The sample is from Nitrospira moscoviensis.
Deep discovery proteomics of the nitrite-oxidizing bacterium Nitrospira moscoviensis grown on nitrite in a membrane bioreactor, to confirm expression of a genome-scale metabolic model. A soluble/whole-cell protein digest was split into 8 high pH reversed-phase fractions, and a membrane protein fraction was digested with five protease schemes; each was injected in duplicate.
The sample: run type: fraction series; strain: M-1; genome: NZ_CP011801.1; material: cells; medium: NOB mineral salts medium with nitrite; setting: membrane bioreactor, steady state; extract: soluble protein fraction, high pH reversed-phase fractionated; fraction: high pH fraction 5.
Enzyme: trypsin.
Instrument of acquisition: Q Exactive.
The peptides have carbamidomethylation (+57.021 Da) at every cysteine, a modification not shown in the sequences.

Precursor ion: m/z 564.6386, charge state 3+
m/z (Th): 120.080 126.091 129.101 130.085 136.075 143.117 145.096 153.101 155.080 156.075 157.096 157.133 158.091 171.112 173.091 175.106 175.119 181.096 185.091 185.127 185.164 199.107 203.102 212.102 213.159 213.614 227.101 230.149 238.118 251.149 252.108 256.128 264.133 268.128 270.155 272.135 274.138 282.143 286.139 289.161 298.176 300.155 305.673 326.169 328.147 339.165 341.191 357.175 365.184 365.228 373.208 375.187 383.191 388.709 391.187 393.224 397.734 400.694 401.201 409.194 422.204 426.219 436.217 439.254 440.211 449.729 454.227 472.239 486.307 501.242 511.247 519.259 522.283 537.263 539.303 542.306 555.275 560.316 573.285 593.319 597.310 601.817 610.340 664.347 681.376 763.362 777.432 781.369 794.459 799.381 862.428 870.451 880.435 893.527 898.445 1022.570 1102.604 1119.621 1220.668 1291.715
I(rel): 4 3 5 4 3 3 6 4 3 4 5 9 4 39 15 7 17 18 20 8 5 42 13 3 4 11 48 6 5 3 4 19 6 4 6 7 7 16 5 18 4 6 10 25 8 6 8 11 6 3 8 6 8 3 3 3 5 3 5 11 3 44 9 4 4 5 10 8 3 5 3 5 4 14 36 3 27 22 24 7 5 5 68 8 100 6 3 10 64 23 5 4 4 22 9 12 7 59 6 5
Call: PTTTATPEVLAALHNR
Reliability: 99%
PTMs: none; Calculated mass: 1690.9002 Da; Explained intensity: 85%; Cleavages seen: 14 of 15; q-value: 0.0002; Protein: Transketolase (Tktl, A0A0K2GG43); Location: 2-17; Protein's organism: Nitrospira moscoviensis
Marked peaks: 145.096 is internal-TA-CO, 155.080 is internal-TA-H2O, 157.133 is internal-LA-CO, 158.091 is y1-NH3, 171.112 is a2, 173.091 is internal-TA, 175.106 is internal-TT-CO, 175.119 is y1, 181.096 is b2-H2O, 185.091 is internal-TT-H2O, 185.127 is internal-LA, 185.164 is internal-VL-CO, 199.107 is b2, 203.102 is internal-TT, 213.159 is internal-VL, 213.614 is y3++, 227.101 is internal-PE, 251.149 is internal-LH, 252.108 is internal-HN, 256.128 is internal-TTA-H2O, 270.155 is y4++, 272.135 is y2-NH3, 274.138 is internal-TTA, 282.143 is b3-H2O, 289.161 is y2, 300.155 is b3, 305.673 is y5++, 326.169 is internal-PEV, 328.147 is internal-TPE, 341.191 is y6++, 373.208 is a4, 375.187 is internal-TTTA, 383.191 is b4-H2O, 393.224 is internal-AALH, 397.734 is y7++, 401.201 is b4, 409.194 is y3-NH3, 426.219 is y3, 439.254 is internal-PEVL, 454.227 is b5-H2O, 472.239 is b5, 539.303 is y4, 555.275 is b6-H2O, 560.316 is y10++, 573.285 is b6, 593.319 is y5-NH3, 610.340 is y5, 664.347 is y6-NH3, 681.376 is y6, 777.432 is y7-NH3, 781.369 is b8-H2O, 794.459 is y7, 799.381 is b8, 870.451 is a9, 880.435 is b9-H2O, 893.527 is y8, 898.445 is b9, 1022.570 is y9, 1102.604 is y10-NH3, 1119.621 is y10, 1220.668 is y11, 1291.715 is y12